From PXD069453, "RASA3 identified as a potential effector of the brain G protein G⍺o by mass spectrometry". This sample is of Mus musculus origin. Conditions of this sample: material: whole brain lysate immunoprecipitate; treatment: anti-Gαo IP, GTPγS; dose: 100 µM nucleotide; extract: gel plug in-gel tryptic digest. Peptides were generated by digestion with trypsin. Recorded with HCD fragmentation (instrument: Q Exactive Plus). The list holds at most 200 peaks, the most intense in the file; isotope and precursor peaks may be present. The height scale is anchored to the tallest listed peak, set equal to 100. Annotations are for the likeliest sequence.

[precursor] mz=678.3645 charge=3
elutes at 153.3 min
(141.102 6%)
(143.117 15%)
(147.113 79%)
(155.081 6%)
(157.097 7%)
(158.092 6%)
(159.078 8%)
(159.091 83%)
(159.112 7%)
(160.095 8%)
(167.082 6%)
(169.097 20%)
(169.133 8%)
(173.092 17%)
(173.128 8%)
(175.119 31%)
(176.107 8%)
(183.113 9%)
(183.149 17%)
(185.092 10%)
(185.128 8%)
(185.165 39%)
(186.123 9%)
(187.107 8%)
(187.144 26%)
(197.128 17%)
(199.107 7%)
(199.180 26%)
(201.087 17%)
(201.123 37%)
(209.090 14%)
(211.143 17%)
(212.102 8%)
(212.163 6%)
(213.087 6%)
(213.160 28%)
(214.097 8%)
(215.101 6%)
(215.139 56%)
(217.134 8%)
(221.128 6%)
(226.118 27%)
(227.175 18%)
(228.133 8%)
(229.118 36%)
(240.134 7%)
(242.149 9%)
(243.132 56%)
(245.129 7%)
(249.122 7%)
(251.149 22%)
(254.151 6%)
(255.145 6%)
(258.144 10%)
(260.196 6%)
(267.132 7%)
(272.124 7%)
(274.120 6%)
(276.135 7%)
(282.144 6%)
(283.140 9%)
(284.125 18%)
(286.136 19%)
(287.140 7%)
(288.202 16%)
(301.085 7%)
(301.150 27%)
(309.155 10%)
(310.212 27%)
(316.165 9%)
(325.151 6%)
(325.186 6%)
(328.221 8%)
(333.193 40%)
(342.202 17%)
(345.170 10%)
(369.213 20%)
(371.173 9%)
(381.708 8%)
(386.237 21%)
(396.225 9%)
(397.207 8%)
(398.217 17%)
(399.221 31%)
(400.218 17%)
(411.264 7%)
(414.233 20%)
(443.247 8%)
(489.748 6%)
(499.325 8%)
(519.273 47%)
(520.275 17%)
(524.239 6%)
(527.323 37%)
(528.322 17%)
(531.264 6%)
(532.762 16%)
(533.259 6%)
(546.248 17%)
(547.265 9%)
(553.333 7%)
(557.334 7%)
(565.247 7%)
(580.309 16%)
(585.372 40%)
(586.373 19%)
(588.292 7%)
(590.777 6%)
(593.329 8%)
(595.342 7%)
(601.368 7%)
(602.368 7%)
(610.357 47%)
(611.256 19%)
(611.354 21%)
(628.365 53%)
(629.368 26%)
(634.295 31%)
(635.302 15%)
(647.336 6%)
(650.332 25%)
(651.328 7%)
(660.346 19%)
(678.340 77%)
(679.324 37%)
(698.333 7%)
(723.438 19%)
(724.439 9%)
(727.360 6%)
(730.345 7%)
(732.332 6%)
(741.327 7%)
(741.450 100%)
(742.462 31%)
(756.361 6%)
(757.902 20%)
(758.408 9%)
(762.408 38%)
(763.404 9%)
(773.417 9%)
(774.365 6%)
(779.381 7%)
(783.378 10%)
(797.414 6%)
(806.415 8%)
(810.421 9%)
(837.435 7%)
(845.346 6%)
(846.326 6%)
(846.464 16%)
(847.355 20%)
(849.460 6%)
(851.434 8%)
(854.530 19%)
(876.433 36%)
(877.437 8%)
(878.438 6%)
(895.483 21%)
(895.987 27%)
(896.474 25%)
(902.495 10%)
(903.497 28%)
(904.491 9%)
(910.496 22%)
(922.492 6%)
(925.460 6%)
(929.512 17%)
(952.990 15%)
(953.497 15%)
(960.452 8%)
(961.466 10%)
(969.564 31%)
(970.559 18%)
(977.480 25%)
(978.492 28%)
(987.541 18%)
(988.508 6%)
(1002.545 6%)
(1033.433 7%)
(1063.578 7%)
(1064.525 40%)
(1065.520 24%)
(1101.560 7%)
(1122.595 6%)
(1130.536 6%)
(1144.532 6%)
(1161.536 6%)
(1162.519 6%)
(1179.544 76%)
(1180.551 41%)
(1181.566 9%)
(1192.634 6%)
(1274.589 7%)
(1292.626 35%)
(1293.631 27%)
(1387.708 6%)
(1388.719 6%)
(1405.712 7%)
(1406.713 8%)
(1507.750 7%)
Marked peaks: 147.113 y(1), 333.193 y(2), 519.273 y(3), 634.295 y(4), 762.408 y(5), 876.433 y(6), 977.480 y(7), 1064.525 y(8), 532.762 y(8)^2, 1179.544 y(9), 1292.626 y(10), 1405.712 y(11), 810.421 y(13)^2, 952.990 y(16)^2, 186.123 b(2), 301.150 b(3), 414.233 b(4), 527.323 b(5), 628.365 b(6), 741.450 b(7), 854.530 b(8), 969.564 b(9), 757.902 b(14)^2, 316.165 y(2)-NH3, 960.452 y(7)-NH3, 524.239 y(8)-NH3^2, 1161.536 y(9)-H2O, 1162.519 y(9)-NH3, 1387.708 y(11)-H2O, 169.097 b(2)-NH3, 283.140 b(3)-H2O, 284.125 b(3)-NH3, 396.225 b(4)-H2O, 397.207 b(4)-NH3, 199.107 b(4)-NH3^2, 610.357 b(6)-H2O, 723.438 b(7)-H2O, 386.237 a(4), 499.325 a(5), 187.144 internal LT-CO, 197.128 internal LT-H2O, 199.180 internal IL-CO, 201.123 internal DI-CO, 215.139 internal LT, 227.175 internal IL, 229.118 internal DI, 310.212 internal ILT-H2O, 328.221 internal ILT, 342.202 internal DIL, 399.221 internal GDIL, 443.247 internal DILT, 159.091 immonium W, 160.095 immonium W iso1, 520.275 y(3) iso1, 528.322 b(5) iso1, 533.259 y(8)^2 iso1, 629.368 b(6) iso1, 635.302 y(4) iso1, 724.439 b(7)-H2O iso1, 758.408 b(14)^2 iso1, 763.404 y(5) iso1, 877.437 y(6) iso1, 878.438 y(6) iso2, 953.497 y(16)^2 iso1, 970.559 b(9) iso1, 978.492 y(7) iso1, 1065.520 y(8) iso1, 1180.551 y(9) iso1, 1293.631 y(10) iso1, 1388.719 y(11)-H2O iso1, 1406.713 y(11) iso1
Best candidate: KGDILTLLN(+0.98)STNKDWWK
Probability: 99%
Mods: deamidation on N9
Elemental formula: C93H145N23O28
Theoretical neutral mass: 2032.0629 Da
Mass error: +4.3 ppm
Intensity explained: 52%
Cleavages seen: 16 of 16
Species: Mus musculus